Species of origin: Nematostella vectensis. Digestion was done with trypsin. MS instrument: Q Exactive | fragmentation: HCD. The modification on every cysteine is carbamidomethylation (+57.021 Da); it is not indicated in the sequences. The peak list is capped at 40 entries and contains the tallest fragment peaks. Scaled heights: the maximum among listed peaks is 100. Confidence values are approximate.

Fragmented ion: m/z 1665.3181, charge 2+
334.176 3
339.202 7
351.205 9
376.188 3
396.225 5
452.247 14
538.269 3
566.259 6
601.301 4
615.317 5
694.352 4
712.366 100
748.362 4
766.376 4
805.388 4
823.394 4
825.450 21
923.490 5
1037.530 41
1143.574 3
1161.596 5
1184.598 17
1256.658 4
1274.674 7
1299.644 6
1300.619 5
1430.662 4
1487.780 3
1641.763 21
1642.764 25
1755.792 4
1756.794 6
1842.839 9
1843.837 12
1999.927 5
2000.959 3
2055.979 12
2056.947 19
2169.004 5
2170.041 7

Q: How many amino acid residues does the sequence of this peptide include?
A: Number of residues: 31.

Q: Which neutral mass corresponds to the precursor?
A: 3328.622 Da, which is the difference m/z − 1.00728 multiplied by 2.

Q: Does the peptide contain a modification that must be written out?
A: No, there is none to report.

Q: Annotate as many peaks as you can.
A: 351.205 y3, 452.247 y4, 615.317 y5, 712.366 y6, 825.450 y7, 1037.530 y9, 1184.598 y10, 1299.644 y11, 1430.662 y12, 1641.763 y14, 1755.792 y15, 1842.839 y16, 2055.979 y19, 2169.004 y20, 334.176 b3, 766.376 b7, 823.394 b8, 1161.596 b11, 1274.674 b12, 1487.780 b15, 694.352 y6-H2O, 601.301 b6-H2O, 748.362 b7-H2O, 805.388 b8-H2O, 1143.574 b11-H2O, 1256.658 b12-H2O, 339.202 PLQ internal, 376.188 FLD internal, 396.225 GPLQ internal, 566.259 PYTGF internal, 1642.764 y14 iso1, 1756.794 y15 iso1, 1843.837 y16 iso1

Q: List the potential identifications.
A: SVFLDGFGPLQIGGVSNPNMDFPDIPYTGFK
Probability: 0.99

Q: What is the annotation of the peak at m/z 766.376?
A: At m/z 766.376 the ion is b7, which denotes the first 7 residues (SVFLDGF), charge 1+.

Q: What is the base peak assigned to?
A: m/z 712.366: y6, the last 6 residues (PYTGFK), charge 1+.